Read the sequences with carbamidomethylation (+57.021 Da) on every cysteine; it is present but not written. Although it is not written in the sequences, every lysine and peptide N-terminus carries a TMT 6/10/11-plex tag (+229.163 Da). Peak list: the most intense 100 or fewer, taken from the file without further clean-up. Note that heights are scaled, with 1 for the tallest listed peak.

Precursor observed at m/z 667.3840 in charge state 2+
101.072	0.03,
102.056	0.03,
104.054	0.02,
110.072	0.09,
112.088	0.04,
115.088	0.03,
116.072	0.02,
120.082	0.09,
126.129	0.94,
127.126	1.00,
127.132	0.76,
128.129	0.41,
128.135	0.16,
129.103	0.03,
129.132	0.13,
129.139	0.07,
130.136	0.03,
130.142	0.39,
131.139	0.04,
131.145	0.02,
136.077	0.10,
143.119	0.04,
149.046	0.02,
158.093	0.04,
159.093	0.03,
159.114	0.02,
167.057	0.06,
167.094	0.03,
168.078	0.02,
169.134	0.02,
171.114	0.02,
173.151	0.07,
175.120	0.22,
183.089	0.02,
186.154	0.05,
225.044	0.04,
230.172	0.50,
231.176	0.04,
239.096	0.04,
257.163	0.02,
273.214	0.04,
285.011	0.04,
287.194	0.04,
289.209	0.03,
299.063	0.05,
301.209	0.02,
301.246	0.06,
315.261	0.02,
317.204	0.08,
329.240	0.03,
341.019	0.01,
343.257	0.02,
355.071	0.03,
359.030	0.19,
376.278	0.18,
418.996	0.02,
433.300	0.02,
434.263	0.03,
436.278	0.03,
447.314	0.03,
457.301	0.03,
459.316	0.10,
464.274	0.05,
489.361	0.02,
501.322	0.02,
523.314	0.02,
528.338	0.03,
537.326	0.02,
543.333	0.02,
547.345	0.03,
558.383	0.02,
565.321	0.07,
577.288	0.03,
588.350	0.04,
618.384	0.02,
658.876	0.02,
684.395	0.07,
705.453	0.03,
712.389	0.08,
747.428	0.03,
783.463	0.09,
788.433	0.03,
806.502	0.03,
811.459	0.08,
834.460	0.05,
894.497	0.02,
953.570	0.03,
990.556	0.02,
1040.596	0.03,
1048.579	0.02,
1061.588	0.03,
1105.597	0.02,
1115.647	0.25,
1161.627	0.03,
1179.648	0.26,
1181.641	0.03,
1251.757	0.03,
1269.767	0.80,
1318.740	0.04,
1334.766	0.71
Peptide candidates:
#1 SFTFVM[Oxidation]K (prob. 90%)
Modifications: oxidation on M6
Theoretical neutral mass: 1332.7517 Da
Share of listed intensity explained: 56%
Backbone bonds with an ion: 6 of 6
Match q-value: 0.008
Peak annotations: 104.05 -> immonium M, 120.08 -> immonium F, 126.13 -> tag reporter, 127.13 -> tag reporter, 127.13 -> tag reporter, 128.13 -> tag reporter, 128.14 -> tag reporter, 129.13 -> tag reporter, 129.14 -> tag reporter, 130.14 -> tag reporter, 130.14 -> tag reporter, 131.14 -> tag reporter, 131.15 -> tag reporter, 230.17 -> tag ion, 231.18 -> tag ion iso1, 289.21 -> a1, 317.20 -> b1, 376.28 -> y1, 436.28 -> a2, 459.32 -> y2-CH4SO, 464.27 -> b2, 523.31 -> y2, 537.33 -> a3, 558.38 -> y3-CH4SO, 565.32 -> b3, 658.88 -> p-NH3^2, 684.40 -> a4, 705.45 -> y4-CH4SO, 712.39 -> b4, 783.46 -> a5, 806.50 -> y5-CH4SO, 811.46 -> b5, 894.50 -> b6-CH4SO, 953.57 -> y6-CH4SO

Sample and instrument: This sample is of Cupriavidus necator H16 origin. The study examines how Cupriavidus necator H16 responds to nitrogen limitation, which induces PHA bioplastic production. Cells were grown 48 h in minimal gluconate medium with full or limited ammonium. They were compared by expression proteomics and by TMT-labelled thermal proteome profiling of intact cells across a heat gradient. Sample details: strain: H16; material: cells. The digestion used trypsin. MS used: Q Exactive. Note that fragments of known charge are reported as if singly charged.